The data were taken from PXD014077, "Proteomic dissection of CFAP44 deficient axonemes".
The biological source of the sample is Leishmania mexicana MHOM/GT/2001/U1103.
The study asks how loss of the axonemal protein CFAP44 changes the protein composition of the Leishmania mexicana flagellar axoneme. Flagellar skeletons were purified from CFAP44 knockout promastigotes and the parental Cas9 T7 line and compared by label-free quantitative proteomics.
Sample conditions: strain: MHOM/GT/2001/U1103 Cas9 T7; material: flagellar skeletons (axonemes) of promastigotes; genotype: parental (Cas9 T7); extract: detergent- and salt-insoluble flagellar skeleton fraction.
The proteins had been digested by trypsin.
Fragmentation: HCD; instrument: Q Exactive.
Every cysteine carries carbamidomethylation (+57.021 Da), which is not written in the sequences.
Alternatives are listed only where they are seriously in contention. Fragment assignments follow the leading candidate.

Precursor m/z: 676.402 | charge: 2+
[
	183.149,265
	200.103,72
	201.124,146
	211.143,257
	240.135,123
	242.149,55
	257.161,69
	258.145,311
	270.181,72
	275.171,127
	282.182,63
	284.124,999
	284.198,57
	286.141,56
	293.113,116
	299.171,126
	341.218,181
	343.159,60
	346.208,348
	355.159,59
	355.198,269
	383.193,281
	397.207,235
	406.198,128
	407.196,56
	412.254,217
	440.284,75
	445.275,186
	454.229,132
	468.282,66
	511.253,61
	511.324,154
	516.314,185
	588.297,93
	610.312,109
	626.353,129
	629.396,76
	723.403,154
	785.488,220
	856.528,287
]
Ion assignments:
183.149: a2
200.103: int AQ
211.143: b2
242.149: int AVA
257.161: y2-H2O
258.145: y2-NH3
270.181: int GVL
275.171: y2
282.182: b3
284.124: int PAD
284.198: int VLA
286.141: int ADV
299.171: int VAQ
341.218: int AGVL
343.159: int DVAG
346.208: y3
383.193: int PADV
397.207: b4
445.275: y4
454.229: int PADVA
511.253: int PADVAG
516.314: y5
629.396: y6
723.403: b8
785.488: y8
856.528: y9
Peptide: LPADVAGVLAVAQK (confident)
Modified residues: none
Formula: C61H106N16O18
Intensity explained: 74%
Protein: Kinesin (LMXM_34_2090, E9B687)
Position in protein: 486-499
Protein's organism: Leishmania mexicana